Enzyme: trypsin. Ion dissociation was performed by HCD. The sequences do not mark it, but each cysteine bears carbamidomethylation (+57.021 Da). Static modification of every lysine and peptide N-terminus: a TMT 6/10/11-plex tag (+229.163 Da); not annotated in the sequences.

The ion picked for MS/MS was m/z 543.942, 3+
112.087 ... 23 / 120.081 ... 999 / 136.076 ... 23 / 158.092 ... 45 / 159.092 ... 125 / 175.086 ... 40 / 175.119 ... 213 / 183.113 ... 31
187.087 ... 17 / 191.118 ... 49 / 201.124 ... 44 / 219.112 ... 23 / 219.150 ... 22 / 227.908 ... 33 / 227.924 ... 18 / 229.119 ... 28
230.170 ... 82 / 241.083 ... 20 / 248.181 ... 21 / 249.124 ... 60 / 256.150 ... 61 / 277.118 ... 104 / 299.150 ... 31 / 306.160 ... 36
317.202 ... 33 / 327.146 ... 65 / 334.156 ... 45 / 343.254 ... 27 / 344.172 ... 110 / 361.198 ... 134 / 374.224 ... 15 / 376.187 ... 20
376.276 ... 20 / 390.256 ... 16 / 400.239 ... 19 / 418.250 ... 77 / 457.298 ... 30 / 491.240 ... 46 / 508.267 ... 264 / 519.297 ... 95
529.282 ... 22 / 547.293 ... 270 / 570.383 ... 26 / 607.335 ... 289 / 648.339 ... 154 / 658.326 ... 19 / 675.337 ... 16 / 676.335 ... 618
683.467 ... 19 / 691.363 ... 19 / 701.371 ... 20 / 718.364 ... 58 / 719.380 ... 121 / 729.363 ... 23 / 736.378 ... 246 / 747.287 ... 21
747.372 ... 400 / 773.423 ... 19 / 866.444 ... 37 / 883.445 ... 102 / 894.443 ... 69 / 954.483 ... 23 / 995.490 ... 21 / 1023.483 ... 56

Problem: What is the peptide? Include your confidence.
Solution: STEEAFEVFWR [very high, 99%]

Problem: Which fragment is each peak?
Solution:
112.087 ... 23 [imm. R-NH3] / 120.081 ... 999 [imm. F] / 136.076 ... 23 [?] / 158.092 ... 45 [y1-NH3+] / 159.092 ... 125 [imm. W] / 175.086 ... 40 [?] / 175.119 ... 213 [y1+] / 183.113 ... 31 [?]
187.087 ... 17 [?] / 191.118 ... 49 [internal AF-CO] / 201.124 ... 44 [internal EV-CO] / 219.112 ... 23 [internal AF] / 219.150 ... 22 [?] / 227.908 ... 33 [?] / 227.924 ... 18 [?] / 229.119 ... 28 [internal EV]
230.170 ... 82 [tag ion] / 241.083 ... 20 [?] / 248.181 ... 21 [?] / 249.124 ... 60 [internal FE-CO] / 256.150 ... 61 [?] / 277.118 ... 104 [internal FE] / 299.150 ... 31 [?] / 306.160 ... 36 [internal FW-CO]
317.202 ... 33 [b1+] / 327.146 ... 65 [?] / 334.156 ... 45 [internal FW] / 343.254 ... 27 [?] / 344.172 ... 110 [y2-NH3+] / 361.198 ... 134 [y2+] / 374.224 ... 15 [?] / 376.187 ... 20 [internal FEV]
376.276 ... 20 [?] / 390.256 ... 16 [a2+] / 400.239 ... 19 [b2-H2O+] / 418.250 ... 77 [b2+] / 457.298 ... 30 [?] / 491.240 ... 46 [y3-NH3+] / 508.267 ... 264 [y3+] / 519.297 ... 95 [a3+]
529.282 ... 22 [b3-H2O+] / 547.293 ... 270 [b3+] / 570.383 ... 26 [?] / 607.335 ... 289 [y4+] / 648.339 ... 154 [a4+] / 658.326 ... 19 [b4-H2O+] / 675.337 ... 16 [?] / 676.335 ... 618 [b4+]
683.467 ... 19 [?] / 691.363 ... 19 [?] / 701.371 ... 20 [?] / 718.364 ... 58 [y5-H2O+] / 719.380 ... 121 [a5+] / 729.363 ... 23 [b5-H2O+] / 736.378 ... 246 [y5+] / 747.287 ... 21 [?]
747.372 ... 400 [b5+] / 773.423 ... 19 [?] / 866.444 ... 37 [a6+] / 883.445 ... 102 [y6+] / 894.443 ... 69 [b6+] / 954.483 ... 23 [y7+] / 995.490 ... 21 [a7+] / 1023.483 ... 56 [b7+]